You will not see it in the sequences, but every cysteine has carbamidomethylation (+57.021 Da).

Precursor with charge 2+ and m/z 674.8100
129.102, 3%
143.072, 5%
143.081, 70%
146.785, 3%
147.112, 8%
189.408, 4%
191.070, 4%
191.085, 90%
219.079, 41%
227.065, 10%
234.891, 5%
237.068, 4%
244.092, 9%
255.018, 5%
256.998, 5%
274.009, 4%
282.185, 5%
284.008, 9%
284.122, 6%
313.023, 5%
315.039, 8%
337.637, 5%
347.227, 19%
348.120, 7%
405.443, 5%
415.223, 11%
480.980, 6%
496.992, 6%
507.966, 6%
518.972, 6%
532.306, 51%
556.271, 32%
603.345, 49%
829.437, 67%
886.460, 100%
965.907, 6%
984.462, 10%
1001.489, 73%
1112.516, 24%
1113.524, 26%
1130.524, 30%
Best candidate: SMQ[+0.9840]DGPEAGQTVK 90%
Modified residues: deamidation on Q3; Error: +5.8 ppm; Intensity explained: 73%; Protein match: Bis(5'-adenosyl)-triphosphatase (FHIT, P49789); Residues: 81-93; Taxon: Homo sapiens; Precursor neutral mass: 1347.605 Da
Interpreted peaks: y1-H2O 129.102 | y1 147.112 | a2 191.085 | b2 219.079 | int(GPE) 284.122 | y3 347.227 | b3 348.120 | y8++ 415.223 | y5 532.306 | y6 603.345 | y8 829.437 | y9 886.460 | y10-NH3 984.462 | y10 1001.489 | y11-H2O 1112.516 | y11-H2O isotope 1113.524 | y11 1130.524

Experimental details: The sample derives from Homo sapiens. Acquired with HCD fragmentation.